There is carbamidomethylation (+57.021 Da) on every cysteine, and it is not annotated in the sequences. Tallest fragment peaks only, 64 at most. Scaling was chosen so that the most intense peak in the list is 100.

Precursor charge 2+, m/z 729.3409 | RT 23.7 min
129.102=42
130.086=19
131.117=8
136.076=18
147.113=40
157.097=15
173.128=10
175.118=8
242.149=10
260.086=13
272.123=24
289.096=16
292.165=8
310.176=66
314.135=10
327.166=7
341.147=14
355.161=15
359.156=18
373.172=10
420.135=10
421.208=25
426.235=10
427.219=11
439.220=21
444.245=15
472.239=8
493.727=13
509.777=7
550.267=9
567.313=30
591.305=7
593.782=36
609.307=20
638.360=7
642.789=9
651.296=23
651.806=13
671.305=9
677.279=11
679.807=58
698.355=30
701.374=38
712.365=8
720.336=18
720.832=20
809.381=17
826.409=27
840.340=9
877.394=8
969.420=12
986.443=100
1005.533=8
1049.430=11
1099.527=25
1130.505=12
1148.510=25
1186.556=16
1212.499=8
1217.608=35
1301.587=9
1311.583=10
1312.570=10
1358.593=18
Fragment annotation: {"147.113": "y1", "310.176": "y2", "439.220": "y3", "567.313": "y4", "698.355": "y5", "826.409": "y6", "986.443": "y7", "493.727": "y7(2+)", "1099.527": "y8", "550.267": "y8(2+)", "1186.556": "y9", "593.782": "y9(2+)", "1301.587": "y10", "651.296": "y10(2+)", "679.807": "y11(2+)", "157.097": "b2", "272.123": "b3", "359.156": "b4", "472.239": "b5", "1148.510": "b10", "130.086": "y1-17", "292.165": "y2-18", "421.208": "y3-18", "809.381": "y6-17", "969.420": "y7-17", "642.789": "y10-17(2+)", "341.147": "b4-18", "1130.505": "b10-18", "129.102": "a2", "444.245": "a5", "720.336": "prec-18(2+)", "720.832": "prec-17(2+)", "260.086": "int GDS", "289.096": "int CQ", "373.172": "int GDSL", "420.135": "int CQM", "136.076": "imm(Y)"}
Rank 1: VGDSLCQMKEYK
Probability: 99%
Elemental formula: C61H100N16O21S2
Monoisotopic mass: 1456.6690 Da
Mass error: -1.2 ppm
Cleavages seen: 11 of 11
Precursor neutral mass: 1456.667 Da
Order taken from the database: none

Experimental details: Experimental condition: run type: standard. Fragmentation by HCD. Sample: chemically synthesised peptides.